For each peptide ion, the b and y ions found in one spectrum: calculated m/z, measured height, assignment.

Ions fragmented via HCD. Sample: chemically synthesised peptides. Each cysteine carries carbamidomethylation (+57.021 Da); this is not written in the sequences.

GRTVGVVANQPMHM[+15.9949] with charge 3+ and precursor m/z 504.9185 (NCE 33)
> 570.336 100 b6+
> 166.053 85 y1+
> 531.205 56 y4+
> 669.404 48 b7+
> 303.112 26 y2+
> 740.441 22 b8+
> 471.267 21 b5+
> 854.484 9 b9+
> 773.307 9 y6+
> 434.153 8 y3+
> 844.344 7 y7+
> 266.106 6 y4++
> 491.775 5 b10++
> 335.206 4 b7++
> 285.672 3 b6++

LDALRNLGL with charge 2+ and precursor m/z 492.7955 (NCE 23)
> 756.473 100 y7+
> 871.500 62 y8+
> 229.118 59 b2+
> 796.468 57 b7+
> 189.123 48 y2+
> 853.489 41 b8+
> 572.352 34 y5+
> 685.436 30 y6+
> 300.155 24 b3+
> 427.248 22 b8++
> 132.102 21 y1+
> 683.383 16 b6+
> 378.740 15 y7++
> 413.239 11 b4+
> 398.737 9 b7++
> 569.341 8 b5+
> 302.207 6 y3+
> 416.250 3 y4+
> 342.195 3 b6++
> 436.253 2 y8++

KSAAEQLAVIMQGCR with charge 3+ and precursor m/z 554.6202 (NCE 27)
> 651.270 100 y5+
> 898.499 80 b9+
> 764.354 69 y6+
> 520.230 64 y4+
> 799.431 58 b8+
> 392.171 38 y3+
> 863.423 33 y7+
> 728.394 29 b7+
> 615.310 26 b6+
> 400.219 22 b8++
> 1011.583 19 b10+
> 934.460 14 y8+
> 449.753 13 b9++
> 326.139 10 y5++
> 382.681 10 y6++
> 364.701 10 b7++
> 688.345 4 y12++
> 175.119 3 y1+
> 308.158 3 b6++
> 335.150 2 y2+
> 260.618 2 y4++

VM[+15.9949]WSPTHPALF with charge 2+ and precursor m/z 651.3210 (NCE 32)
> 166.086 100 y1+
> 247.111 32 b2+
> 1055.531 20 y9+
> 782.420 17 y7+
> 869.452 14 y8+
> 447.260 13 y4+
> 279.170 8 y2+
> 584.319 5 y5+
> 433.190 3 b3+
> 685.367 3 y6+
> 1023.472 2 b9+
> 512.239 2 b9++

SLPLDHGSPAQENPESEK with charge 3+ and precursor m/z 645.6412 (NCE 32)
> 867.900 100 y16++
> 589.283 68 y5+
> 832.368 30 y7+
> 201.123 26 b2+
> 703.326 24 y6+
> 363.187 18 y3+
> 960.427 14 y8+
> 1128.517 14 y10+
> 564.762 13 y10++
> 705.318 12 y13++
> 608.278 11 y11++
> 295.145 11 y5++
> 147.113 8 y1+
> 1272.570 8 y12+
> 807.400 8 b8+
> 452.730 7 b9++
> 819.374 7 y15++
> 762.832 7 y14++
> 492.230 5 y4+
> 975.489 4 b10+
> 1031.464 4 y9+
> 276.155 4 y2+
> 1215.549 3 y11+
> 480.717 2 y8++
> 488.248 2 b10++
> 352.167 2 y6++

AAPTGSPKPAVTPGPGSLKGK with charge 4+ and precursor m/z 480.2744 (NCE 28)
> 420.751 100 y9++
> 592.672 58 y19+++
> 343.713 38 y7++
> 840.494 30 y9+
> 143.081 30 b2+
> 403.571 28 y13+++
> 471.274 20 y10++
> 604.854 18 y13++
> 686.420 15 y7+
> 589.367 12 y6+
> 743.441 11 y8+
> 560.321 9 y18+++
> 526.638 7 y17+++
> 789.454 6 y17++
> 532.345 5 y5+
> 204.134 5 y2+
> 839.978 4 y18++
> 372.224 3 y8++
> 147.113 3 y1+
> 332.229 3 y3+
> 717.427 2 y15++
> 941.541 2 y10+
> 478.621 2 y15+++
> 280.836 2 y9+++
> 520.809 1 y11++
> 266.676 1 y5++
> 760.943 1 y16++
> 556.327 1 y12++
> 507.631 1 y16+++
> 240.134 1 b3+
> 314.519 1 y10+++
> 1208.700 1 y13+

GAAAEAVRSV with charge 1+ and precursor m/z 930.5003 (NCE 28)
> 531.325 100 y5+
> 726.389 88 b8+
> 471.220 50 b6+
> 570.288 39 b7+
> 813.421 26 b9+
> 400.183 22 b5+
> 361.219 15 y3+
> 460.288 9 y4+
> 271.140 8 b4+
> 802.442 7 y8+
> 200.103 5 b3+
> 731.405 5 y7+

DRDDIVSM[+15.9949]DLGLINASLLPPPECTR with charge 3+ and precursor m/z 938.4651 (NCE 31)
> 856.398 100 y7+
> 428.703 24 y7++
> 969.482 18 y8+
> 1346.626 14 b12+
> 759.345 11 y6+
> 822.898 10 b15++
> 380.176 10 y6++
> 714.342 10 b6+
> 662.293 8 y5+
> 1233.542 8 b11+
> 175.119 8 y1+
> 1169.598 7 y10+
> 1459.710 6 b13+
> 1176.520 6 b10+
> 615.273 6 b5+
> 617.274 5 b11++
> 673.816 5 b12++
> 1063.436 5 b9+
> 1354.678 4 y12+
> 502.189 3 b4+
> 436.197 3 y3+
> 1082.566 3 y9+
> 787.380 3 b14++
> 948.409 3 b8+
> 730.359 2 b13++
> 866.415 2 b16++
> 801.374 2 b7+
> 1050.527 2 y19++
> 276.167 2 y2+
> 1957.990 2 b18+
> 331.650 2 y5++
> 1156.603 2 y21++

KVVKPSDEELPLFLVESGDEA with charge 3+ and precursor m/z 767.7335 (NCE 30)
> 668.380 100 b12++
> 741.914 93 b13++
> 611.838 79 b11++
> 798.456 57 b14++
> 1125.615 25 b10+
> 1012.531 18 b9+
> 1335.752 18 b12+
> 563.311 18 b10++
> 847.990 17 b15++
> 327.239 17 b3+
> 506.769 16 b9++
> 478.178 16 y5+
> 607.221 15 y6+
> 455.334 14 b4+
> 219.098 14 y2+
> 754.446 11 b7+
> 228.171 10 b2+
> 1176.578 10 y11+

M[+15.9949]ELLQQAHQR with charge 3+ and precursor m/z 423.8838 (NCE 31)
> 639.332 100 y5+
> 511.274 100 y4+
> 440.236 90 y3+
> 175.119 69 y1+
> 767.391 59 y6+
> 440.741 55 y7++
> 303.178 53 y2+
> 220.622 32 y3++
> 390.169 29 b3+
> 497.283 20 y8++
> 384.199 20 y6++
> 277.085 17 b2+
> 880.475 12 y7+
> 256.140 10 y4++
> 503.253 6 b4+